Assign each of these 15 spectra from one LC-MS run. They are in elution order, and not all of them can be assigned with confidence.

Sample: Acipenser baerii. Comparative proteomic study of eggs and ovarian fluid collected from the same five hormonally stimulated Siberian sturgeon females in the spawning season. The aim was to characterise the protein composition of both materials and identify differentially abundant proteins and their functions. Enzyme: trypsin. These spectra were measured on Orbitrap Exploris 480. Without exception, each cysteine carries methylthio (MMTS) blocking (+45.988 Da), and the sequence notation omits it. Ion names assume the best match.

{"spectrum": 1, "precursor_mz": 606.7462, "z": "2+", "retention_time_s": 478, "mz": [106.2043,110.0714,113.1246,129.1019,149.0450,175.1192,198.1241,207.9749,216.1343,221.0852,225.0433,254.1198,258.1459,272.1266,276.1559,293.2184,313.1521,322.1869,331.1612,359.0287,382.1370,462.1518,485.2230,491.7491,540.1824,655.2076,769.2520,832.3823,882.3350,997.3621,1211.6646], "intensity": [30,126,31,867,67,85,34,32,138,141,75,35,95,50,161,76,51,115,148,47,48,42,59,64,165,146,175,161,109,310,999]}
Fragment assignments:
129.1019 → y(1)-H2O
198.1241 → b(2)-H2O
216.1343 → b(2)
258.1459 → y(2)-H2O
276.1559 → y(2)
313.1521 → b(3)-H2O
331.1612 → b(3)
540.1824 → y(4)
655.2076 → y(5)
769.2520 → y(6)
882.3350 → y(7)
997.3621 → y(8)
Best candidate: SKDLNN(+0.98)CDEK, probability 98%
PTMs: deamidation on N6
Monoisotopic mass: 1211.4798 Da
Share of listed intensity explained: 51%
Bonds covered: 6 of 9
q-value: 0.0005
Precursor neutral mass: 1211.478 Da

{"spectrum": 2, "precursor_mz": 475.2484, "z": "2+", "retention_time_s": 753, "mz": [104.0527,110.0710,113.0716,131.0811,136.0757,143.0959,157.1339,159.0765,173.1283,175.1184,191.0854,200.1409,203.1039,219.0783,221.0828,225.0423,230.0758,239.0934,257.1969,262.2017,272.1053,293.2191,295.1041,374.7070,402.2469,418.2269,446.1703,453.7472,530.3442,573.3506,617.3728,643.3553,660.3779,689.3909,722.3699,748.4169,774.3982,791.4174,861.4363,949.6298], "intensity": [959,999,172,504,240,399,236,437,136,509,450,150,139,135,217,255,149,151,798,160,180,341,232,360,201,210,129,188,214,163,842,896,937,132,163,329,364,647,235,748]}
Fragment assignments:
104.0527 → immonium M
131.0811 → a(2)
159.0765 → b(2)
175.1184 → y(1)
191.0854 → int(SM-CO)
219.0783 → int(SM)
272.1053 → b(3)-H2O
402.2469 → y(3)
573.3506 → y(4)
643.3553 → y(5)-NH3
660.3779 → y(5)
774.3982 → y(6)-NH3
791.4174 → y(6)
861.4363 → y(7)-NH3
Best candidate: ASMSK(+43.01)NLR, probability 90%
PTMs: carbamylation on K5
Monoisotopic mass: 948.4811 Da
Share of listed intensity explained: 45%
Bonds covered: 5 of 7
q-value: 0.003
Precursor neutral mass: 948.482 Da

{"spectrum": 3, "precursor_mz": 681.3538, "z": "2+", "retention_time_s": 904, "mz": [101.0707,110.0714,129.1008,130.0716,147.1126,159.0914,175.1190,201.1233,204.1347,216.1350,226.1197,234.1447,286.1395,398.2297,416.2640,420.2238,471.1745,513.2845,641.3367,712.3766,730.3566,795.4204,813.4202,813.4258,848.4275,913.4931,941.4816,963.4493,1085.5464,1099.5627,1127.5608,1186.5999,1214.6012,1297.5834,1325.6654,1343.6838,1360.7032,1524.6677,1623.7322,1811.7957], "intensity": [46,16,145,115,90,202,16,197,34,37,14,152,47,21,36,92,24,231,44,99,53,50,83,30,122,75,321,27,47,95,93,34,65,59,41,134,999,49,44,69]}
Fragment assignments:
101.0707 → immonium Q
129.1008 → y(1)-H2O
147.1126 → y(1)
159.0914 → immonium W
216.1350 → y(2)-H2O
234.1447 → y(2)
420.2238 → y(3)
513.2845 → b(4)
641.3367 → b(6)
712.3766 → b(7)
795.4204 → b(8)-H2O
813.4202 → b(8)
848.4275 → y(8)
941.4816 → b(9)
963.4493 → y(9)
1099.5627 → a(10)
1127.5608 → b(10)
1186.5999 → y(11)-H2O
1214.6012 → b(11)
1360.7032 → prec
Best candidate: RLQDGAATQWSK picked at isotope +1, probability 90%
PTMs: none
Monoisotopic mass: 1359.6895 Da
Share of listed intensity explained: 73%
Bonds covered: 8 of 11
Precursor neutral mass: 1360.693 Da (M+1 peak)

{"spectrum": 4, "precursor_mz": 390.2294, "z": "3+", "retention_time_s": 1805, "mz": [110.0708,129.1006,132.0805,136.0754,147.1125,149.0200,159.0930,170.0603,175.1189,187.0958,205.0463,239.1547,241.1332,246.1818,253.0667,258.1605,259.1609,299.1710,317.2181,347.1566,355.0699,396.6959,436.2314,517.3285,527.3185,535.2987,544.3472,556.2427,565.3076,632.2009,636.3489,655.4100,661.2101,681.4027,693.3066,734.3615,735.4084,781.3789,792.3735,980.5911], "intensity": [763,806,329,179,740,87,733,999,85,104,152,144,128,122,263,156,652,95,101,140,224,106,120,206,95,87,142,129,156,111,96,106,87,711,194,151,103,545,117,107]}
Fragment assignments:
110.0708 → immonium H
129.1006 → y(1)-H2O
147.1125 → y(1)
159.0930 → immonium W
246.1818 → y(2)
258.1605 → a(2)
299.1710 → int(QVA)
317.2181 → y(3)
436.2314 → int(HQVA)
527.3185 → y(5)-NH3
544.3472 → y(5)
681.4027 → y(6)
734.3615 → b(6)-NH3
980.5911 → y(9)
Best candidate: WVSIHQVAVK picked at isotope +2, probability 99%
PTMs: none
Monoisotopic mass: 1165.6608 Da
Share of listed intensity explained: 47%
Bonds covered: 6 of 9
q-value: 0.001
Precursor neutral mass: 1167.666 Da (M+2 peak)

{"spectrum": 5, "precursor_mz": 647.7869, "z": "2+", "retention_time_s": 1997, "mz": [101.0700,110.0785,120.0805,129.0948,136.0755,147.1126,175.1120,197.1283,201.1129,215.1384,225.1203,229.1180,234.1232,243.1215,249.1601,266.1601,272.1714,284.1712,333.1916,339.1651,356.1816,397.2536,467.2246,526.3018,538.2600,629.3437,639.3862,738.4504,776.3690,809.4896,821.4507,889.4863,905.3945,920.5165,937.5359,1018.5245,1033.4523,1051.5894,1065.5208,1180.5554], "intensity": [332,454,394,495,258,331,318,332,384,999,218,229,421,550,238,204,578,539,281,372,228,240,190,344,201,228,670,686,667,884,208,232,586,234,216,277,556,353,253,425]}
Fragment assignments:
101.0700 → immonium Q
120.0805 → immonium F
234.1232 → a(2)
272.1714 → y(2)
905.3945 → y(7)
1033.4523 → y(8)
Best candidate: NFQQCQVEPR, probability 70%
Precursor neutral mass: 1293.559 Da

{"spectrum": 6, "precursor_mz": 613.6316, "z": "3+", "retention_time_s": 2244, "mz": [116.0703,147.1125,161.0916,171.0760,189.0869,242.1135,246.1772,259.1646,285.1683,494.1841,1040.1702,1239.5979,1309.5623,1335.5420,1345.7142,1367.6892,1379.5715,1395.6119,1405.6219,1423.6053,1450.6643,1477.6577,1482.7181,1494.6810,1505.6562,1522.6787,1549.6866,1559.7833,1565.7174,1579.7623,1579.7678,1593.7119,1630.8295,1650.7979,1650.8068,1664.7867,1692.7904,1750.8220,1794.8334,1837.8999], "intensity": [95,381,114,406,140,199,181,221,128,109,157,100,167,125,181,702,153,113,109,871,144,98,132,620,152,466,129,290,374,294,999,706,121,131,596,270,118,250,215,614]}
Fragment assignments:
147.1125 → y(1)
161.0916 → a(2)
171.0760 → b(2)-H2O
189.0869 → b(2)
242.1135 → b(3)-H2O
494.1841 → b(5)
1309.5623 → b(13)
1345.7142 → y(13)
1395.6119 → a(14)
1423.6053 → b(14)
1482.7181 → y(14)
1494.6810 → a(15)
1505.6562 → b(15)-NH3
1522.6787 → b(15)
1565.7174 → a(16)
1579.7678 → y(15)
1593.7119 → b(16)
1650.8068 → y(16)
1664.7867 → a(17)
1692.7904 → b(17)
Best candidate: STAPDTRPVAAACNVAVK with a sodium ion in place of a proton (+21.982 Da) (unlocalised), probability 90%
Precursor neutral mass: 1837.873 Da

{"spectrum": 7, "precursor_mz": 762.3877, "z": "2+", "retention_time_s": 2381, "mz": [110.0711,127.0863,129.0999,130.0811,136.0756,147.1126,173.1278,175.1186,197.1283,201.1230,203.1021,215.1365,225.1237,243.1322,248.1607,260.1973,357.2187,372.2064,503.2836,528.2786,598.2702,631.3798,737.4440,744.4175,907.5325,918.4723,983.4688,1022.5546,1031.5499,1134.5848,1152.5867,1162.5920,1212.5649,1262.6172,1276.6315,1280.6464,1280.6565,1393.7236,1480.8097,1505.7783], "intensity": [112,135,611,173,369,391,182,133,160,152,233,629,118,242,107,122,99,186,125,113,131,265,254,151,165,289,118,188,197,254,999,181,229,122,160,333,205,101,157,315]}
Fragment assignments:
136.0756 → immonium Y
147.1126 → y(1)
215.1365 → a(2)
225.1237 → b(2)-H2O
243.1322 → b(2)
260.1973 → y(2)
503.2836 → y(4)
631.3798 → y(5)
907.5325 → y(7)
1022.5546 → y(8)
1262.6172 → y(10)-H2O
1280.6464 → y(10)
1393.7236 → y(11)
Best candidate: ELEEDYIKNELK picked at isotope +1, probability 99%
PTMs: none
Monoisotopic mass: 1521.7563 Da
Share of listed intensity explained: 34%
Bonds covered: 8 of 11
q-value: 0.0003
Precursor neutral mass: 1522.761 Da (M+1 peak)

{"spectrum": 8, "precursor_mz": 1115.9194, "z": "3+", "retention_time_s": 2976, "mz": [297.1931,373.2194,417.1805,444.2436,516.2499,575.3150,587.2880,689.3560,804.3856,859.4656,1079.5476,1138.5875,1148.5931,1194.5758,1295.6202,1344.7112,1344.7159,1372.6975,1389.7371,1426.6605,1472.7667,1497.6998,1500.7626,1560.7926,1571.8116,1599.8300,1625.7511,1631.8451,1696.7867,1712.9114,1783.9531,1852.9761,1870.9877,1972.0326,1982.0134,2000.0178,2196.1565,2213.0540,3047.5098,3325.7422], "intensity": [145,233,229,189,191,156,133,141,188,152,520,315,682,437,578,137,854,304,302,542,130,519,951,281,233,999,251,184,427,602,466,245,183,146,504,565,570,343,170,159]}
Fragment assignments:
297.1931 → b(3)
1138.5875 → b(11)
1148.5931 → y(10)
1344.7112 → a(13)
1344.7159 → y(12)
1372.6975 → b(13)
1472.7667 → a(14)
1500.7626 → b(14)
1560.7926 → y(14)
1599.8300 → b(15)
1631.8451 → y(15)
1712.9114 → b(16)
1783.9531 → b(17)
1852.9761 → b(18)-H2O
1870.9877 → b(18)
1972.0326 → y(18)
1982.0134 → b(19)-H2O
2000.0178 → b(19)
2196.1565 → b(21)
3047.5098 → y(28)
Best candidate: KPAPMPSLTSQPHQVLASEPVPYSDIQQVAK picked at isotope +2, probability 90%
PTMs: none
Monoisotopic mass: 3342.7282 Da
Share of listed intensity explained: 59%
Bonds covered: 10 of 30
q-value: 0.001
Precursor neutral mass: 3344.736 Da (M+2 peak)

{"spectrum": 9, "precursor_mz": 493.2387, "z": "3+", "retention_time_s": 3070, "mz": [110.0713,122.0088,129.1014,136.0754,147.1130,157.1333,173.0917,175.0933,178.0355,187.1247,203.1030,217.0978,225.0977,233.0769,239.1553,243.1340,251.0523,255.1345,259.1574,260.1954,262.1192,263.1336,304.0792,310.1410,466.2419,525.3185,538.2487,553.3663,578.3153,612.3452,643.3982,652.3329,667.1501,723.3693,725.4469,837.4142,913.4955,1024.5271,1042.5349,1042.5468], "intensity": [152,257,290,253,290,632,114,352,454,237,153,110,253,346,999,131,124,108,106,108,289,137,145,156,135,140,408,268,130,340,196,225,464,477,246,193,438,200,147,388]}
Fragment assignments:
110.0713 → immonium H
122.0088 → a(1)
129.1014 → y(1)-H2O
147.1130 → y(1)
251.0523 → b(2)
260.1954 → y(2)
304.0792 → b(3)-H2O
466.2419 → int(LSHQ)
525.3185 → y(4)
578.3153 → y(10)++
612.3452 → y(5)
913.4955 → y(8)
1024.5271 → y(9)-H2O
1042.5349 → y(9)
Best candidate: CTAIEGMLSHQLK picked at isotope +1, probability 99%
PTMs: only the fixed ones
Monoisotopic mass: 1475.6935 Da
Share of listed intensity explained: 27%
Bonds covered: 8 of 12
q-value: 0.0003
Precursor neutral mass: 1476.694 Da (M+1 peak)

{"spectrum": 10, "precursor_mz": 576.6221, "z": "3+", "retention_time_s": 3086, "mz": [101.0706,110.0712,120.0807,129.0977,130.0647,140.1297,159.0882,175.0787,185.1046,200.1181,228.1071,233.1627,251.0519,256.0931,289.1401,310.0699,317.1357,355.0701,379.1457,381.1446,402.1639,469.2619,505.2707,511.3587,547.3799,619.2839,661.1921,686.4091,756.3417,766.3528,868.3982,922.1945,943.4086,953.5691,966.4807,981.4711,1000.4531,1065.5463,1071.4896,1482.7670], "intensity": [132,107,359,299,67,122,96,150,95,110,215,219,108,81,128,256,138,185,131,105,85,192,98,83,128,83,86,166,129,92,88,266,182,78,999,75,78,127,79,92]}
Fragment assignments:
101.0706 → immonium Q
110.0712 → immonium H
120.0807 → immonium F
233.1627 → a(2)
402.1639 → int(DSAQ)
619.2839 → y(4)
756.3417 → y(5)
966.4807 → y(7)
1065.5463 → y(8)
Best candidate: IFDSAQVPIHWEER picked at isotope +1, probability 80%
Precursor neutral mass: 1726.844 Da (M+1 peak)

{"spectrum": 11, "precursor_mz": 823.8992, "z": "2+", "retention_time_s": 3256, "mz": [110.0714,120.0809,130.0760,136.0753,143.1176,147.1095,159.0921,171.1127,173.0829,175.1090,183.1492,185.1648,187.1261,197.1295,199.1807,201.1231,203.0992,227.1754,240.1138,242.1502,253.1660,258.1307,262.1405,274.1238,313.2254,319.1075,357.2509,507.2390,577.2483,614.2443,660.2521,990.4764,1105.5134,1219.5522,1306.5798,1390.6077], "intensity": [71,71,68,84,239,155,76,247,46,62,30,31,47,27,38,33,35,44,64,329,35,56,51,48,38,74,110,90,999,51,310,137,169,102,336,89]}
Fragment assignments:
143.1176 → a(2)
171.1127 → b(2)
242.1502 → b(3)
357.2509 → y(3)
990.4764 → y(9)
1105.5134 → y(10)
1219.5522 → y(11)
1306.5798 → y(12)
Best candidate: AVAVSNN(+0.98)GICQADPLK, probability 90%
PTMs: deamidation on N7
Monoisotopic mass: 1645.7804 Da
Share of listed intensity explained: 37%
Bonds covered: 7 of 15
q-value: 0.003
Precursor neutral mass: 1645.784 Da

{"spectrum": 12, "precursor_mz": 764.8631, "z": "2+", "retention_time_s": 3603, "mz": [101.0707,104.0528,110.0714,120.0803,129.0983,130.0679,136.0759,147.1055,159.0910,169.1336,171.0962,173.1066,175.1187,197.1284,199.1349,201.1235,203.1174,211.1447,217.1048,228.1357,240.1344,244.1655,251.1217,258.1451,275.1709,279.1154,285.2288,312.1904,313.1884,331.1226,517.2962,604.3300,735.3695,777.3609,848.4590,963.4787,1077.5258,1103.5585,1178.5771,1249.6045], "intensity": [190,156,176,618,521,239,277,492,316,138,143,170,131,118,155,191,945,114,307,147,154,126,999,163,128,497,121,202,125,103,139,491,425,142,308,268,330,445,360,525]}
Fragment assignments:
101.0707 → immonium Q
104.0528 → immonium M
120.0803 → immonium F
251.1217 → a(2)
258.1451 → y(2)-NH3
275.1709 → y(2)
279.1154 → b(2)
331.1226 → int(TND)
517.2962 → y(4)
604.3300 → y(5)
735.3695 → y(6)
848.4590 → y(7)
963.4787 → y(8)
1077.5258 → y(9)
1178.5771 → y(10)
1249.6045 → y(11)
Best candidate: FMATNDLMSELQK picked at isotope +1, probability 90%
PTMs: none
Monoisotopic mass: 1526.7109 Da
Share of listed intensity explained: 49%
Bonds covered: 9 of 12
Precursor neutral mass: 1527.712 Da (M+1 peak)

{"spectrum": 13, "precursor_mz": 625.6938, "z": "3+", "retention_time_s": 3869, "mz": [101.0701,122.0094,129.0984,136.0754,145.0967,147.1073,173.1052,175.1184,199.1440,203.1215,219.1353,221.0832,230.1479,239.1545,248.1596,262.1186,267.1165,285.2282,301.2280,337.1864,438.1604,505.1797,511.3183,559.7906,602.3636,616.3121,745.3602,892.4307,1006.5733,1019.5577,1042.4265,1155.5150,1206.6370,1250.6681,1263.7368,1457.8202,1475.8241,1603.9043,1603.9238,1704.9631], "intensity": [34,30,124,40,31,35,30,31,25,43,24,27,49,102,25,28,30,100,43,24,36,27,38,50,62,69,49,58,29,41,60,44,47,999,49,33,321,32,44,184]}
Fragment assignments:
175.1184 → y(1)
602.3636 → y(6)
616.3121 → b(6)-H2O
1457.8202 → y(14)-H2O
1475.8241 → y(14)
1603.9238 → y(15)
1704.9631 → y(16)
Best candidate: AVTKPDLLLNSVSLIGGR with a sodium ion in place of a proton (+21.982 Da); the site is not settled, probability 40%
Precursor neutral mass: 1874.060 Da

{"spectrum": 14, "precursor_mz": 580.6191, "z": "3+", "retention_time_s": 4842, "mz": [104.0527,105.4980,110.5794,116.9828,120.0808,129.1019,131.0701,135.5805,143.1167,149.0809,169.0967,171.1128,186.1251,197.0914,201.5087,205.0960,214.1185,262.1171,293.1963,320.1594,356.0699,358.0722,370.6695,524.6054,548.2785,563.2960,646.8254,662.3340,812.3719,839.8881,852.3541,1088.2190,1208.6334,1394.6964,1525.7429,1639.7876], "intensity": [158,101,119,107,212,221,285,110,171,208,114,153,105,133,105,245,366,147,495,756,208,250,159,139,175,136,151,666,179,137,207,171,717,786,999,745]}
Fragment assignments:
104.0527 → immonium M
186.1251 → a(2)
197.0914 → b(2)-NH3
214.1185 → b(2)
370.6695 → y(5)++
548.2785 → y(8)++
662.3340 → y(10)++
852.3541 → y(6)-NH3
1208.6334 → y(9)
1394.6964 → y(11)
1525.7429 → y(12)
1639.7876 → y(13)
Best candidate: VNMADILLECRYPR picked at isotope +1, probability 99%
PTMs: only the fixed ones
Monoisotopic mass: 1737.8365 Da
Share of listed intensity explained: 51%
Bonds covered: 7 of 13
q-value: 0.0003
Precursor neutral mass: 1738.835 Da (M+1 peak)

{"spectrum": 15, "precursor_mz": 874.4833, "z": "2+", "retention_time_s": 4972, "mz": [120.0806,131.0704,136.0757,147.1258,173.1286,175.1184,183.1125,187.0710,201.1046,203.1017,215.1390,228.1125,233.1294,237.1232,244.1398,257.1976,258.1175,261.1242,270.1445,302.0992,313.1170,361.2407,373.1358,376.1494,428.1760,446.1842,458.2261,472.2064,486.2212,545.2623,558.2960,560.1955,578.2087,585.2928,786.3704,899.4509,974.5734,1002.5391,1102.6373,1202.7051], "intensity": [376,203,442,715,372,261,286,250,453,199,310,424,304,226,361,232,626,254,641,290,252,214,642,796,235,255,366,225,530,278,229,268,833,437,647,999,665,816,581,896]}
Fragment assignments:
361.2407 → y(3)
428.1760 → b(5)-H2O
446.1842 → b(5)
545.2623 → b(6)
974.5734 → y(10)
1102.6373 → y(11)
Best candidate: STGEAVVQGIMGAAITLK picked at isotope +2, probability 75%
Precursor neutral mass: 1746.952 Da (M+2 peak)